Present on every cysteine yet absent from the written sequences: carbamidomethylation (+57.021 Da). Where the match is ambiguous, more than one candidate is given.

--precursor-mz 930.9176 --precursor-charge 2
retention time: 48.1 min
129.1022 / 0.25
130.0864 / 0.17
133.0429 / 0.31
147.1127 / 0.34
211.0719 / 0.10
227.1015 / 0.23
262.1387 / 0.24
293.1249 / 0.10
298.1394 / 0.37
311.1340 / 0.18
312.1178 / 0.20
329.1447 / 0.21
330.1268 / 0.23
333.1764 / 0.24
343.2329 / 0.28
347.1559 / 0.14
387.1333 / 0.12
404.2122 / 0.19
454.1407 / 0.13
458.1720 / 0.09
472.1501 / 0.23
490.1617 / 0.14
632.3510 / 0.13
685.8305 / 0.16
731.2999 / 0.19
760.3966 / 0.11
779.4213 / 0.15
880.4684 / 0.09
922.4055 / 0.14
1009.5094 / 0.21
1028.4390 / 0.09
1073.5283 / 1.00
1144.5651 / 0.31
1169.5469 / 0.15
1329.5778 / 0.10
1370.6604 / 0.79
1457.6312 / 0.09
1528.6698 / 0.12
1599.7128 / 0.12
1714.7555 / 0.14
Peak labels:
y(1)	147.1127
y(2)	262.1387
y(3)	333.1764
y(4)	404.2122
b(5)	632.3510
b(6)	779.4213
b(7)	880.4684
b(8)	1009.5094
b(9)	1169.5469
b(10)	1329.5778
b(11)	1457.6312
b(12)	1528.6698
b(13)	1599.7128
y(1)-H2O	129.1022
y(1)-NH3	130.0864
precursor-NH3 2+	922.4055
imm(C(cam))	133.0429
ID: RYK[Acetyl]AAFTECCQAADK - highly likely
PTMs: acetylation on K3; Theoretical neutral mass: 1859.8295 Da; Matched intensity: 35%; Backbone bonds with an ion: 10 of 14; Protein match: Albumin (ALB, P02768); Location: 184-198; Species: Homo sapiens

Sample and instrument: Sampled organism(s): Homo sapiens. Sample details: material: wound fluid; clinical group: fingertip amputation wound; treatment: silicone finger cap. The enzyme used for digestion was trypsin. The mass spectrometer used for acquisition was Q Exactive HF.